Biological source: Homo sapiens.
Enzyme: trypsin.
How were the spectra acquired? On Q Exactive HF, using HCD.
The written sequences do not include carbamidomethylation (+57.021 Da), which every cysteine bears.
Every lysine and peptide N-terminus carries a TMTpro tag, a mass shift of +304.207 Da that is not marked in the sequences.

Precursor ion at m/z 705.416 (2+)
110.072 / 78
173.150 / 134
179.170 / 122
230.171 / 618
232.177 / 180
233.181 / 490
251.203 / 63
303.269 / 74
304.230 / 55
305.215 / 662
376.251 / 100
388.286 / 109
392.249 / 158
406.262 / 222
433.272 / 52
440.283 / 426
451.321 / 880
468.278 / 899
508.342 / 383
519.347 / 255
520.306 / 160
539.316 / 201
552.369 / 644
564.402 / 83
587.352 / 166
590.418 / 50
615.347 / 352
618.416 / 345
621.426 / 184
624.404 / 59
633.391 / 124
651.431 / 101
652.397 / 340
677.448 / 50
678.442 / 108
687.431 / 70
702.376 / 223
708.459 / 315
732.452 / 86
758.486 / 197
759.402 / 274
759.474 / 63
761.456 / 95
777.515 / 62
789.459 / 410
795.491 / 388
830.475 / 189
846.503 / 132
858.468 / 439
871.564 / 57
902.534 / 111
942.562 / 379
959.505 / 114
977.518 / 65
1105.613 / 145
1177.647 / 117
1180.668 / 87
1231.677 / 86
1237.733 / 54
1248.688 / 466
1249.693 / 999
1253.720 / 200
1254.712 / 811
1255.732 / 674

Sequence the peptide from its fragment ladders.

With m/z 705.416 and charge 2+, the precursor has a neutral mass of 1408.817 Da.

y-ion series, C-terminus onward, starting at 19.018 (water plus a proton):
y1 451.321: +432.303 = K(+304.21)
y2 552.369: +101.048 = T
y3 651.431: +99.062 = V
y4 708.459: +57.028 = G
y5 795.491: +87.032 = S
y6 942.562: +147.071 = F
Taking the last y ion from MH+ leaves 467.26 = Y with the terminal +304.21

b series from the N-terminal end, starting value H+ (1.007):
b1 468.278: +467.271 = Y with the terminal +304.21
b2 615.347: +147.069 = F
b3 702.376: +87.029 = S
b4 759.402: +57.026 = G
b5 858.468: +99.066 = V
From the end of the b ladder to the whole peptide (MH+, less water): 533.35 = a mass that would fit K(+304.21) + T

Matched peptide: YFSGVTK. Calculated mass: 1408.821 Da.

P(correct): 99%
Matched peaks:
- b1+, 468.278
- y1+, 451.321
- intact tag, 305.215
- y2+, 552.369
- b5+, 858.468
- a1+, 440.283
- y5+, 795.491
- y6+, 942.562
- b2+, 615.347
- y4+, 708.459
- b4+, 759.402
- b3+, 702.376
- a5+, 830.475
- a2+, 587.352
- y3+, 651.431